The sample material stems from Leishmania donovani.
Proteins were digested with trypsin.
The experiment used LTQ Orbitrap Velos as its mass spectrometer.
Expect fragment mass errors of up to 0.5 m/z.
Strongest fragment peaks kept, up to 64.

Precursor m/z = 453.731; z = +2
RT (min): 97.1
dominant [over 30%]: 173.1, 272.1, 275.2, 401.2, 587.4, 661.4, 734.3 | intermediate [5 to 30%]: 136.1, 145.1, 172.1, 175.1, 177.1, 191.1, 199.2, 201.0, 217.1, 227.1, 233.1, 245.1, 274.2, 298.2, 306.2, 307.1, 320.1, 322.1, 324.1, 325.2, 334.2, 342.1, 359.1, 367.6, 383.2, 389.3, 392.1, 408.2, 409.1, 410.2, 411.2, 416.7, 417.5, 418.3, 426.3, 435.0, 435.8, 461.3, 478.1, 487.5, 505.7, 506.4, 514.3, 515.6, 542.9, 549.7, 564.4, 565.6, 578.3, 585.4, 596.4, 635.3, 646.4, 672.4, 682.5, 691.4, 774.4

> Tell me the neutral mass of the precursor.
The neutral mass is 905.447 Da, from (m/z − 1.00728) × 2.

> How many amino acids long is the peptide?
Residue count: 7.

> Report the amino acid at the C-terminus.
Arginine, symbol R.

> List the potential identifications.
TAFWEPR
Probability: 0.99
Close rivals: none found

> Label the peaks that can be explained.
175.1 → y1 +R
272.1 → y2 +P
401.2 → y3 +E
587.4 → y4 +W
734.3 → y5 +F
367.6 → y5²⁺
173.1 → b2 +TA
320.1 → b3 +F
506.4 → b4 +W
635.3 → b5 +E
383.2 → y3-H2O
145.1 → a2

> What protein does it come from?
Malic enzyme, NAD binding domain family protein (CGC21_16025, A0A3S7WY68), residues 553 to 559; it is shared, with other genes numbering 2.